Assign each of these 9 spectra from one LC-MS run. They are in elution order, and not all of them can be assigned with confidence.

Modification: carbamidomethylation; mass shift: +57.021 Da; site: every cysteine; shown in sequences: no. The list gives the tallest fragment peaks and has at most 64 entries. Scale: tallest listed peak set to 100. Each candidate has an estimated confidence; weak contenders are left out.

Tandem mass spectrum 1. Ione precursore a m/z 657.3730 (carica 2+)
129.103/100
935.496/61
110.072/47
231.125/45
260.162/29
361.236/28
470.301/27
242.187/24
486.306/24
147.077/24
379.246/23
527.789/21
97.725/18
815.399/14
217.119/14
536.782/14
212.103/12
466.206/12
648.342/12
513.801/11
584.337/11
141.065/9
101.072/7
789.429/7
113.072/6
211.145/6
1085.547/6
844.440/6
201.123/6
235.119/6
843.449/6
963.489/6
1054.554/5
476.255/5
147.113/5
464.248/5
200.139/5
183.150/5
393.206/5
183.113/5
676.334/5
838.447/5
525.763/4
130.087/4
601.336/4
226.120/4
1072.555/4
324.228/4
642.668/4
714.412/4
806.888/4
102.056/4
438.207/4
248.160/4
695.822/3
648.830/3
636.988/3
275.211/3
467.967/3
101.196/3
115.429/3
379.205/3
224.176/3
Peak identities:
m/z 147.077: y1 +Q
m/z 260.162: y2 +L
m/z 470.301: y4 +PI
m/z 838.447: y8
m/z 935.496: y9 +P
m/z 1072.555: y10 +H
m/z 536.782: y10(2+)
m/z 242.187: b2 +IK
m/z 379.246: b3 +H
m/z 844.440: b8
m/z 527.789: b10(2+) +PI
m/z 584.337: b11(2+) +L
m/z 1054.554: y10-18
m/z 224.176: b2-18
m/z 361.236: b3-18
m/z 183.150: internal-PI-28
m/z 211.145: internal-PI
m/z 235.119: internal-HP
m/z 324.228: internal-PIL
m/z 466.206: internal-PGSSH
m/z 101.072: immonium Q
m/z 110.072: immonium H
Ranking: {"IKHPGSSHPILQ": "secure, 99%"}
Molecular formula: C59H96N18O16 | Error: +4.8 ppm | Intensity explained: 48% | Residues whose order the peaks leave open: I1-K2, G5-H8, P9-I10

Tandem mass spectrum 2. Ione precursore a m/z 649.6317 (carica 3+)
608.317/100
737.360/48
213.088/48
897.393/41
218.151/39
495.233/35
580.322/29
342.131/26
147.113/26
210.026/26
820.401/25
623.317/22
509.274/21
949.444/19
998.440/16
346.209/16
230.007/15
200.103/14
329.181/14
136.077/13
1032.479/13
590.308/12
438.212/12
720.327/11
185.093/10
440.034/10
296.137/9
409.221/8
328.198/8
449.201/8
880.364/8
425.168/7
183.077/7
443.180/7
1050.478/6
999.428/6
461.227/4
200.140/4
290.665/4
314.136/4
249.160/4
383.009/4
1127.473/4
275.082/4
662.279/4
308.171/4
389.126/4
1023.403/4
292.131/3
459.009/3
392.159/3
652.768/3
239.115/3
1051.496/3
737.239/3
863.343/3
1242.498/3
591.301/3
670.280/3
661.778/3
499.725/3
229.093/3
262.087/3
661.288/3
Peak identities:
m/z 147.113: y1 +K
m/z 218.151: y2 +A
m/z 346.209: y3 +Q
m/z 509.274: y4 +Y
m/z 623.317: y5 +N
m/z 737.360: y6 +N
m/z 897.393: y7 +C
m/z 449.201: y7(2+)
m/z 998.440: y8 +T
m/z 499.725: y8(2+)
m/z 1127.473: y9 +E
m/z 1242.498: y10 +D
m/z 670.280: y11(2+) +P
m/z 200.103: b2 +AQ
m/z 438.212: b4 +TH
m/z 495.233: b5 +G
m/z 608.317: b6 +I
m/z 820.401: b8 +PD
m/z 949.444: b9 +E
m/z 1050.478: b10 +T
m/z 200.140: y2-18
m/z 328.198: y3-18
m/z 329.181: y3-17
m/z 720.327: y6-17
m/z 880.364: y7-17
m/z 661.288: y11-18(2+)
m/z 661.778: y11-17(2+)
m/z 183.077: b2-17
m/z 239.115: b5-18(2+)
m/z 590.308: b6-18
m/z 1032.479: b10-18
m/z 580.322: a6
m/z 185.093: internal-PD-28
m/z 213.088: internal-PD
m/z 229.093: internal-NN
m/z 262.087: internal-TC
m/z 275.082: internal-CN
m/z 292.131: internal-YQ
m/z 296.137: internal-THG
m/z 308.171: internal-HGI
m/z 342.131: internal-PDE
m/z 389.126: internal-CNN
m/z 392.159: internal-NNY
m/z 409.221: internal-THGI
m/z 443.180: internal-PDET
m/z 136.077: immonium Y
m/z 662.279: y11-17(2+) isotope
Ranking: {"AQTHGIPDETCNNYQAK": "secure, 99%"}
Molecular formula: C80H123N25O30S | Error: +7.4 ppm | Intensity explained: 87% | Residues whose order the peaks leave open: A1-Q2, T3-H4

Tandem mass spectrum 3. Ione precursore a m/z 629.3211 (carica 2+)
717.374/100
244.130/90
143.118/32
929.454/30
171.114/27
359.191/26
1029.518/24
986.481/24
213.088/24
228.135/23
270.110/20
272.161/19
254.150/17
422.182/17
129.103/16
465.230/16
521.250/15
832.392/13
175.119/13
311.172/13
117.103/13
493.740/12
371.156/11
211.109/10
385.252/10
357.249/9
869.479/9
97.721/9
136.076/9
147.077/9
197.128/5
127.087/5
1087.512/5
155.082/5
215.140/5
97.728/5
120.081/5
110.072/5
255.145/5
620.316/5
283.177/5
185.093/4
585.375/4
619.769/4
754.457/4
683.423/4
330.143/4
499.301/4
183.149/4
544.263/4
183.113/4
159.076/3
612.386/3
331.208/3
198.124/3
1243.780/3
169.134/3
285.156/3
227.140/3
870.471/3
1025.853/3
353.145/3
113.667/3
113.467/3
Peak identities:
m/z 175.119: y1 +R
m/z 422.182: y3 +CS
m/z 521.250: y4 +V
m/z 620.316: y5 +V
m/z 717.374: y6 +P
m/z 359.191: y6(2+)
m/z 832.392: y7 +D
m/z 929.454: y8 +P
m/z 465.230: y8(2+)
m/z 986.481: y9 +G
m/z 493.740: y9(2+)
m/z 1087.512: y10 +T
m/z 544.263: y10(2+)
m/z 171.114: b2 +GL
m/z 272.161: b3 +T
m/z 254.150: b3-18
m/z 311.172: b4-18
m/z 143.118: a2
m/z 127.087: internal-GP-28
m/z 155.082: internal-GP
m/z 159.076: internal-TG
m/z 169.134: internal-PV-28
m/z 185.093: internal-PD-28
m/z 197.128: internal-PV
m/z 213.088: internal-PD
m/z 215.140: internal-LT
m/z 270.110: internal-GPD
m/z 371.156: internal-TGPD
Ranking: {"GLTGPDPVVCSR": "secure, 99%"}
Molecular formula: C52H88N16O18S | Error: +7.4 ppm | Intensity explained: 60% | Residues whose order the peaks leave open: G1-L2, C10-S11

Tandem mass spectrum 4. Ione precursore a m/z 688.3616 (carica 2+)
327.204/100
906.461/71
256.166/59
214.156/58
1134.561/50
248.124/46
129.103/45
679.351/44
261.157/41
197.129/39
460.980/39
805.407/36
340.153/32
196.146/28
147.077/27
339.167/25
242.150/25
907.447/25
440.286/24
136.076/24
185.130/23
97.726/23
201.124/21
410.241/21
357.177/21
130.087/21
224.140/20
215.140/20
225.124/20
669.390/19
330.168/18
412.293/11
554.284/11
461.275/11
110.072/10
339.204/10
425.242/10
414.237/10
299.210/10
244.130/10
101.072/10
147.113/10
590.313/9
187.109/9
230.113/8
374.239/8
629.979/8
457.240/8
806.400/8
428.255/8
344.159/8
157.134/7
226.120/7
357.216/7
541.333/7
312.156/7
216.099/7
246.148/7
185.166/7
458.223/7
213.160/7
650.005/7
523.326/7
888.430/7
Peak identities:
m/z 147.113: y1 +K
m/z 261.157: y2 +N
m/z 374.239: y3 +I
m/z 461.275: y4 +S
m/z 590.313: y5 +E
m/z 805.407: y7 +SQ
m/z 906.461: y8 +T
m/z 1134.561: y10 +DI
m/z 242.150: b2 +QL
m/z 357.177: b3 +D
m/z 129.103: y1-18
m/z 130.087: y1-17
m/z 244.130: y2-17
m/z 357.216: y3-17
m/z 888.430: y8-18
m/z 224.140: b2-18
m/z 225.124: b2-17
m/z 339.167: b3-18
m/z 340.153: b3-17
m/z 554.284: b5-17
m/z 101.072: a1
m/z 214.156: a2
m/z 679.351: p-18(2+)
m/z 197.129: internal-IT-18
m/z 201.124: internal-SI
m/z 215.140: internal-IT
m/z 216.099: internal-SQ
m/z 312.156: internal-DIT-18
m/z 330.168: internal-DIT
m/z 458.223: internal-QESI
Ranking: {"QLDITSQESINK": "secure, 99%"}
Molecular formula: C57H98N16O23 | Error: +7.0 ppm | Intensity explained: 53% | Residues whose order the peaks leave open: Q1-L2, S6-Q7

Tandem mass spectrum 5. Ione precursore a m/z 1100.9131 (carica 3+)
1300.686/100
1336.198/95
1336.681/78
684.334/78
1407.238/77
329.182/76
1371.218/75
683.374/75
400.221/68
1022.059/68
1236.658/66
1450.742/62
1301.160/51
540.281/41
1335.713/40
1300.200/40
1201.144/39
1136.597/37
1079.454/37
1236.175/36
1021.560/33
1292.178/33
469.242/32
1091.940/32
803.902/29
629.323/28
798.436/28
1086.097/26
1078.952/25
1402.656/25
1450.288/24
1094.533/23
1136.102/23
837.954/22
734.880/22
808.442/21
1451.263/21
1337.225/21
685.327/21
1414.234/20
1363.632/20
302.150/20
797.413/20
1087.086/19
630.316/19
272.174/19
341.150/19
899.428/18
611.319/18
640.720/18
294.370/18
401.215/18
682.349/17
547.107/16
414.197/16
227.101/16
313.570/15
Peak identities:
m/z 734.880: y13(2+)
m/z 1021.560: y18(2+)
m/z 1136.102: y21(2+) +TGA
m/z 1300.200: y24(2+) +QAE
m/z 1335.713: y25(2+) +A
m/z 1371.218: y26(2+) +A
m/z 329.182: b3 +SLQ
m/z 400.221: b4 +A
m/z 629.323: b7 +SAA
m/z 469.242: b5-18
m/z 540.281: b6-18
m/z 611.319: b7-18
m/z 682.349: b8-18
m/z 1450.742: b16-17
m/z 1022.059: y18(2+) isotope
m/z 1136.597: y21(2+) isotope
Ranking: {"SLQASAAAQAETGAPLIIHPGRDESAPEEIIR picked at isotope +2": "uncertain, 45%", "SLQASAAAQ(deam)AETGAPLIIHPGRDESAPEEIIR picked at isotope +1": "uncertain, 45%"}
A deamidated peptide is hard to tell from a heavier isotope of the unmodified one.

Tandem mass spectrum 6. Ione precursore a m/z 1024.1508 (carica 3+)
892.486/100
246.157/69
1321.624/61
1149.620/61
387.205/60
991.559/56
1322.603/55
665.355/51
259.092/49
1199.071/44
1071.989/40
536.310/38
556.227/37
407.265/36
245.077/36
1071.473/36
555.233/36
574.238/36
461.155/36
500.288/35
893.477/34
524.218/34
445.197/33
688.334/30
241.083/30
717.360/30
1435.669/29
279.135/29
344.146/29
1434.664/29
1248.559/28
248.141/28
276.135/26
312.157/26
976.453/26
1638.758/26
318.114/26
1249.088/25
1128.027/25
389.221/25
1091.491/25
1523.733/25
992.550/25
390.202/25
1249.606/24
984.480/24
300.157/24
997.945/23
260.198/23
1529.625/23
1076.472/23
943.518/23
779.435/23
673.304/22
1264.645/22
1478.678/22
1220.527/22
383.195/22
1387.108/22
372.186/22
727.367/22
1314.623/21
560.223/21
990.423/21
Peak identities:
m/z 260.198: y2 +IK
m/z 407.265: y3 +F
m/z 536.310: y4 +E
m/z 665.355: y5 +E
m/z 892.486: y7 +NI
m/z 991.559: y8 +V
m/z 1149.620: y10 +GT
m/z 1264.645: y11 +D
m/z 1523.733: y14 +SDG
m/z 1638.758: y15 +D
m/z 1199.071: y22(2+)
m/z 1478.678: y27(2+)
m/z 445.197: b4
m/z 574.238: b5 +E
m/z 673.304: b6 +V
m/z 990.423: b9 +GEM
m/z 312.157: b3-18
m/z 556.227: b5-18
m/z 318.114: internal-GEM
m/z 344.146: internal-DEV
m/z 390.202: internal-EFI
m/z 461.155: internal-SEDE
Ranking: {"LSEDEVGEMIKEADSDGDGTVNIEEFIK picked at isotope +1": "secure, 99%"}
Molecular formula: C129H205N31O53S | Intensity explained: 38% | Residues whose order the peaks leave open: S2-D4, G7-M9, I10-A13, S15-G17, G19-T20, N22-I23, I27-K28

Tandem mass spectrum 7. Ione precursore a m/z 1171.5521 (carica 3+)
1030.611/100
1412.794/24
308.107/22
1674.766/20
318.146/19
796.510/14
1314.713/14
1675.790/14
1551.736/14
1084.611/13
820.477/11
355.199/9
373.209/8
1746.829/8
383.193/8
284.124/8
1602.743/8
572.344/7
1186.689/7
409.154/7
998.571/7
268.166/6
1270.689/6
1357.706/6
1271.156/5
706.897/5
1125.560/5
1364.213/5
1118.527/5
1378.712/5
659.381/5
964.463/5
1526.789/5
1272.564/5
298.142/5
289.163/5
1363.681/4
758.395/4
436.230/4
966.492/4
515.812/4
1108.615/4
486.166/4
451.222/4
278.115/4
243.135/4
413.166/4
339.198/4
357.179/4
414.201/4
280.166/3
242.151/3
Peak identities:
m/z 289.163: y3 +GGR
m/z 436.230: y4 +F
m/z 820.477: y8
m/z 1030.611: y10 +PI
m/z 515.812: y10(2+)
m/z 1186.689: y12 +GV
m/z 1412.794: y14 +PE
m/z 706.897: y14(2+)
m/z 1551.736: y28(2+)
m/z 308.107: b2 +FC
m/z 409.154: b3 +T
m/z 1602.743: b28-18(2+)
m/z 243.135: internal-EI
m/z 284.124: internal-PEG
m/z 357.179: internal-TPSA
m/z 383.193: internal-PEGV
Ranking: {"FCTPSANCEIMDKDWENPEGVPISAILFGGR picked at isotope +2": "probable, 85%"}
Molecular formula: C153H232N40O49S3 | Intensity explained: 49% | Residues whose order the peaks leave open: F1-C2, P4-N17, P18-E19, G20-V21, P22-I23, S24-L27, G29-R31

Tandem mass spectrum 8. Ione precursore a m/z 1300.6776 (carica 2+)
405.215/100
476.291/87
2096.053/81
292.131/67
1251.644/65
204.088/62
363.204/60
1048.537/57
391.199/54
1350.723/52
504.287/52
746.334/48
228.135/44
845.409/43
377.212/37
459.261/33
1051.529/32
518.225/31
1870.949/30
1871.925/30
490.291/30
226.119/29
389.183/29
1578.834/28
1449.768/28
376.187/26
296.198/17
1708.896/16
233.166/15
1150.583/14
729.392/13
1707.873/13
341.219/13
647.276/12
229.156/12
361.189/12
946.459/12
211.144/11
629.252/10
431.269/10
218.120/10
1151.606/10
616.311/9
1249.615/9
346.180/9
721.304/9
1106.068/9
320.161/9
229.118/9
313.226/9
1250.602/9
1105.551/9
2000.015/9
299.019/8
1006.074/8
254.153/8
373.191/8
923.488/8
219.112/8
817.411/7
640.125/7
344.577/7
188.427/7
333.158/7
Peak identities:
m/z 490.291: y4
m/z 1051.529: y9
m/z 1150.583: y10 +V
m/z 1251.644: y11 +T
m/z 1350.723: y12 +V
m/z 1449.768: y13 +V
m/z 1578.834: y14 +E
m/z 1707.873: y15 +E
m/z 1870.949: y16 +Y
m/z 2096.053: y19 +PGA
m/z 1048.537: y19(2+)
m/z 228.135: b3 +VGA
m/z 391.199: b4 +Y
m/z 504.287: b5 +L
m/z 729.392: b8 +PGA
m/z 1249.615: b12
m/z 373.191: b4-18
m/z 363.204: a4
m/z 476.291: a5
m/z 226.119: internal-PGA
m/z 292.131: internal-GAY
m/z 389.183: internal-PGAY
m/z 405.215: internal-GAYL
m/z 431.269: internal-AFVL
m/z 518.225: internal-PGAYE
Ranking: {"VGAYLPGAYEEVVTVEDAFVLTEK picked at isotope +1": "secure, 99%"}
Molecular formula: C120H183N25O39 | Intensity explained: 63% | Residues whose order the peaks leave open: V1-A3, P6-A8, E16-V20, L21-K24

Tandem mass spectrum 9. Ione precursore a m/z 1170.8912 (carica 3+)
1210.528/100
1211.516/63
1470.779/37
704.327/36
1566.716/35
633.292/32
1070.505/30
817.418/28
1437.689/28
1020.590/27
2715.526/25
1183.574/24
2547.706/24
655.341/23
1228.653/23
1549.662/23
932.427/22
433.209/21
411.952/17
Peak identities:
m/z 433.209: y3 +EER
m/z 633.292: y5 +AE
m/z 704.327: y6 +A
m/z 817.418: y7 +L
m/z 932.427: y8 +D
m/z 1210.528: y10 +DY
m/z 1566.716: y13 +ENI
m/z 655.341: b6
m/z 1070.505: b10
m/z 1183.574: b11 +I
m/z 1549.662: y13-17
Ranking: {"ELGQNISAEQIAEMEANLENIDYDLAAEEER picked at isotope +3": "probable, 85%"}
Molecular formula: C146H231N39O59S | Intensity explained: 61% | Residues whose order the peaks leave open: E1-I6, S7-Q10, A12-L18, E19-I21, D22-Y23, A27-E28, E29-R31

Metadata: This sample is of Nematostella vectensis origin. Recorded for this sample: material: whole polyps (3 females pooled); strain: North Carolina population; treatment: control (20 °C, normal conditions). The peptides result from digestion with trypsin. Acquisition details: instrument Q Exactive, fragmentation HCD.